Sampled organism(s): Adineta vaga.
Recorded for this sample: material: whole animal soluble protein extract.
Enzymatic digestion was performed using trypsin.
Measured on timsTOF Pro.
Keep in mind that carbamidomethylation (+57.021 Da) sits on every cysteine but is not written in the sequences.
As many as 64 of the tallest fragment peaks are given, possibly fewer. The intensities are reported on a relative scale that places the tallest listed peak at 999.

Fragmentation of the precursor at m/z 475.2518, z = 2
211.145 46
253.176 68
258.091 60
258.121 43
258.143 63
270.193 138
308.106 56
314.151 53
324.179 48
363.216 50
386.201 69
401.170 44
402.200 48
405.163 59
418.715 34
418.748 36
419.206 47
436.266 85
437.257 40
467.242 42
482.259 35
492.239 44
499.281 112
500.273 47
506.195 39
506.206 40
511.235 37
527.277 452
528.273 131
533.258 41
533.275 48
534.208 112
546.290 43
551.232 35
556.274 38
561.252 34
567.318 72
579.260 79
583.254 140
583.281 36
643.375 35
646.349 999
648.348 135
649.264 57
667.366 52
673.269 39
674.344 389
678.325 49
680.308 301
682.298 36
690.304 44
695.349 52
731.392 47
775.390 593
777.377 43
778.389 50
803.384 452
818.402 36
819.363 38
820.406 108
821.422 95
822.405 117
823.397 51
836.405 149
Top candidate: IRPCFEK
Conf.: 0.98
Alternatives: none in contention
Modified residues: only the fixed ones; Chemical formula: C42H68N12O11S; Error: +4.1 ppm; Explained intensity: 59%; Backbone bonds with an ion: 6 of 6; Observed mass: 948.489 Da; Residues the ladder does not order: none
Explained peaks:
y2-H2O 258.143
b2 270.193
b6++ 402.200
internal PCF 405.163
y6++ 418.715
a4 499.281
b4 527.277
y4 583.254
a5 646.349
b5 674.344
y5 680.308
a6 775.390
b6 803.384
y6-H2O 818.402
y6 836.405